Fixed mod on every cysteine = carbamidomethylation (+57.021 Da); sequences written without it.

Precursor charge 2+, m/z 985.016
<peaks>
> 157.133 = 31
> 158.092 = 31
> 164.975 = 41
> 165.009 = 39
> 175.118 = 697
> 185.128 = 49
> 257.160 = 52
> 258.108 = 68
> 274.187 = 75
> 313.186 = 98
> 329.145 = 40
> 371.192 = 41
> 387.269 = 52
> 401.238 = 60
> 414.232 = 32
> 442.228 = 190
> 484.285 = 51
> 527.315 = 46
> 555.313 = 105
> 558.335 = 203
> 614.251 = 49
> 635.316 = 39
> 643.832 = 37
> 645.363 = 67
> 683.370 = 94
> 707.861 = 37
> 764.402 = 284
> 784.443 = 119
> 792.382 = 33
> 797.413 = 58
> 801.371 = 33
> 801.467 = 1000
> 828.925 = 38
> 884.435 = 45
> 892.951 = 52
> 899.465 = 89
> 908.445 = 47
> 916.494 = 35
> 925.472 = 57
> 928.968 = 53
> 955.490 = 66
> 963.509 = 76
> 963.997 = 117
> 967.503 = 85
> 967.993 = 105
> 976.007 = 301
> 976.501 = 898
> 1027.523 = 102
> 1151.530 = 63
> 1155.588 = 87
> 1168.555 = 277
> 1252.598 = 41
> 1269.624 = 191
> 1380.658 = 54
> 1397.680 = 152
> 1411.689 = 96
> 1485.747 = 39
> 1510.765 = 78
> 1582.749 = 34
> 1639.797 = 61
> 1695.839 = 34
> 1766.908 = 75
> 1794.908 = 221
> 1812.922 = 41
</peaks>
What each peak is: 175.118 y(1) +R, 274.187 y(2) +V, 387.269 y(3) +I, 558.335 y(5) +GN, 801.467 y(7) +SR, 916.494 y(8) +D, 643.832 y(11)++ +NQQ, 707.861 y(12)++ +Q, 764.402 y(13)++ +L, 828.925 y(14)++ +E, 892.951 y(15)++ +Q, 185.128 b(2) +LA, 313.186 b(3) +Q, 442.228 b(4) +E, 555.313 b(5) +L, 683.370 b(6) +Q, 797.413 b(7) +N, 925.472 b(8) +Q, 1168.555 b(10) +QD, 1411.689 b(12) +SR, 1582.749 b(14) +GN, 1695.839 b(15) +I, 1794.908 b(16) +V, 158.092 y(1)-NH3, 257.160 y(2)-NH3, 484.285 y(4)-NH3, 784.443 y(7)-NH3, 899.465 y(8)-NH3, 1027.523 y(9)-NH3, 1155.588 y(10)-NH3, 1269.624 y(11)-NH3, 635.316 y(11)-NH3++, 1397.680 y(12)-NH3, 1510.765 y(13)-NH3, 1639.797 y(14)-NH3, 884.435 y(15)-NH3++, 908.445 b(8)-NH3, 1151.530 b(10)-NH3, 157.133 a(2), 414.232 a(4), 527.315 a(5), 1766.908 a(16), 976.007 p-H2O++, 976.501 p-NH3++, 258.108 internal QE, 329.145 internal AQE, 371.192 internal QEL
Ranked matches:
  LAQELQNQQDSRGNIVR 99%
Modified residues: none
Monoisotopic mass: 1968.0137 Da
Explained intensity: 87%
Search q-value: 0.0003
Order not shown by the fragments: L1-A2, S11-R12, G13-N14

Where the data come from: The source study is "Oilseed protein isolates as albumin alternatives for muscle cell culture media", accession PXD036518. Alkaline extraction (pH 12.5), acid precipitation (pH 4.5), resolubilization at pH 7.2, 3 kDa ultrafiltration; DTT/IAA, S-trap trypsin digestion; nanoLC C18 100-min gradient, Orbitrap Exploris 480 DDA. Conditions of this sample: organism: Brassica napus; material: rapeseed protein isolate; extract: alkaline extraction, acid precipitation, soluble at pH 7.2, ultrafiltration 3 kDa. Digestion: trypsin. Acquired on Orbitrap Exploris 480 with HCD.